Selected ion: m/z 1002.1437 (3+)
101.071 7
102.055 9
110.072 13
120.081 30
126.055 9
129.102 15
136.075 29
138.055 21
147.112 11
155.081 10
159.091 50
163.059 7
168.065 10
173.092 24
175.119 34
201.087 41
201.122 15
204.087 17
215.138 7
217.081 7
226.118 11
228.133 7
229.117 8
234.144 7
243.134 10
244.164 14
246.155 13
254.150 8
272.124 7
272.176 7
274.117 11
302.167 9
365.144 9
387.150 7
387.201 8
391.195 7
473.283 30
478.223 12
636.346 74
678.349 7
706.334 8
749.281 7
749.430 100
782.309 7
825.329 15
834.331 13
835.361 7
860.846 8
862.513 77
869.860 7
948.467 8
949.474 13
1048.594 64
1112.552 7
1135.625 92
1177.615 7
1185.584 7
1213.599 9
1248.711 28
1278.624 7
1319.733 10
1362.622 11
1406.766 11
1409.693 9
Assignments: 175.119 y1, 246.155 y2, 473.283 y4, 636.346 y5, 749.430 y6, 862.513 y7, 1048.594 y8, 1135.625 y9, 1248.711 y10, 1406.766 y12, 1185.584 y21++, 201.087 b2, 272.124 b3, 387.150 b4, 782.309 b7, 834.331 b16-H2O++, 869.860 b17-H2O++, 173.092 a2, 201.122 internal-LS, 217.081 internal-DT, 228.133 internal-NL, 274.117 internal-SW, 387.201 internal-LSW, 391.195 internal-LYN, 102.055 E immonium, 110.072 H immonium, 120.081 F immonium, 136.075 Y immonium, 159.091 W immonium
Sequence: AEADTFM(ox)FGGHDTTTSALSWILYNLAR (confident, 99%)
Modified residues: oxidation on M7
Bond coverage: 15 of 26
Protein match: Cytochrome P450 CYP4F13 (Cyp4f13, Q99N19)
Residues: 319-345
Protein's organism: Mus musculus
Order not fixed by the main ion series: A1-E2, T5-F6, F8-T15, S16-A17, N24-L25

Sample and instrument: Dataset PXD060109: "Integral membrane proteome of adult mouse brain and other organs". Organism(s): Mus musculus. Conditions of this sample: genotype: wild type; material: intestine; extract: integral membrane fraction (carbonate-extracted); time: adult. Proteolysis: trypsin.